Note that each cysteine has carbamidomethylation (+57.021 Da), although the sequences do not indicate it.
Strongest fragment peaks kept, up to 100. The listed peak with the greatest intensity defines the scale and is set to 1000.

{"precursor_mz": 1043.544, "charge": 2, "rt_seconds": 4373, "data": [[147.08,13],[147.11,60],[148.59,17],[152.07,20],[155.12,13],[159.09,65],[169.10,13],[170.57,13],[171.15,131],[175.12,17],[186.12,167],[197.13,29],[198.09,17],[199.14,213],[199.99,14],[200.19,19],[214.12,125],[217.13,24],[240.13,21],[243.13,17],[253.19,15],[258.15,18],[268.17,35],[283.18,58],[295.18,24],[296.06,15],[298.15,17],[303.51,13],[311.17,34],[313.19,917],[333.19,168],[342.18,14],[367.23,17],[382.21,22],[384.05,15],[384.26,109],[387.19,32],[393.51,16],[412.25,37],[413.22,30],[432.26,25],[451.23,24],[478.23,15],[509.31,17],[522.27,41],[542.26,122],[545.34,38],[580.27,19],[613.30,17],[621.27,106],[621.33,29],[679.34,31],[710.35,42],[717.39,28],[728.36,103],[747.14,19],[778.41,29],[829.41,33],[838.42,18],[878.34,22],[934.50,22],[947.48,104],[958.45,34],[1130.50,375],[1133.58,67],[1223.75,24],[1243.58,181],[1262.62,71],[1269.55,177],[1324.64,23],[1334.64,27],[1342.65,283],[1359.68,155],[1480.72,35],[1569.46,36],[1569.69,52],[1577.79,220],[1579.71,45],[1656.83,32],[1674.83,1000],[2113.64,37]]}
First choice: VVNVPPFAESVTEGDIVWK [very high, 99%]
Modifications: none
Chemical formula: C97H148N22O29
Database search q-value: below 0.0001
Protein: Dihydrolipoyllysine-residue succinyltransferase component of 2-oxoglutarate dehydrogenase complex, mitochondrial (A0A3Q0KJW2)
Position in protein: 60-78
Fragment assignments:
m/z 147.11: y1 +K
m/z 333.19: y2 +W
m/z 432.26: y3 +V
m/z 545.34: y4 +I
m/z 717.39: y6 +GD
m/z 947.48: y8 +TE
m/z 1133.58: y10 +SV
m/z 1262.62: y11 +E
m/z 1480.72: y13 +FA
m/z 1577.79: y14 +P
m/z 1674.83: y15 +P
m/z 199.14: b2 +VV
m/z 313.19: b3 +N
m/z 412.25: b4 +V
m/z 509.31: b5 +P
m/z 829.41: y7-NH3
m/z 1656.83: y15-H2O
m/z 295.18: b3-H2O
m/z 171.15: a2
m/z 384.26: a4
m/z 186.12: int VN-CO
m/z 197.13: int VP
m/z 214.12: int VN
m/z 311.17: int NVP
m/z 342.18: int PPF
m/z 387.19: int AESV
m/z 413.22: int PPFA
m/z 542.26: int PPFAE
m/z 159.09: Imm-W
Probable second peptide in the scan: GMALNLEPDNVGVVVFGNDK/2 at m/z 1044.52, with y5 580.27, y6 679.34, y7 778.41, y9 934.50, y13 1359.68

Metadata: Organism(s): Schistosoma mansoni. Sample details: material: esophageal fragment of adult worm; time: adult, 45 days after mouse infection. The protein sample was treated with trypsin for digestion. Spectra were acquired on Q Exactive HF.